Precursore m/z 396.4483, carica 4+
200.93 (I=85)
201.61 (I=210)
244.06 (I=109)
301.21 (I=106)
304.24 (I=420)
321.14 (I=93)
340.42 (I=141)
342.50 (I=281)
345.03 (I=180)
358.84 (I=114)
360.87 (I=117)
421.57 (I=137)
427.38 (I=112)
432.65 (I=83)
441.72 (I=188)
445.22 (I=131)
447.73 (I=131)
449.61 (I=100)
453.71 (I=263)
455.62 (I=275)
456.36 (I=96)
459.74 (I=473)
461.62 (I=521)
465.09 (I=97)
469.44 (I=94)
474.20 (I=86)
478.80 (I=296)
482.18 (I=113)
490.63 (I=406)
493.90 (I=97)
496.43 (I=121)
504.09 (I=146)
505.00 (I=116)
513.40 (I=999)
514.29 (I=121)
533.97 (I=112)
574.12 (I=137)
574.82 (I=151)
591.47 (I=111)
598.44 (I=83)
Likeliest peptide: EAATSTLGGLGFSSER [40%]; other [60%]
Observed mass: 1581.764 Da
Peak identities: 244.06: a3, 304.24: y2

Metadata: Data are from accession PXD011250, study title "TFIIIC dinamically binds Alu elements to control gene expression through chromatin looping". The sample derives from Homo sapiens. Conditions of this sample: extract: chromatin immunoprecipitation, on-bead tryptic digest. Peptides were produced with trypsin as the protease. Spectra were recorded on LTQ Orbitrap Velos using CID fragmentation. Expect fragment mass errors of up to 0.5 m/z.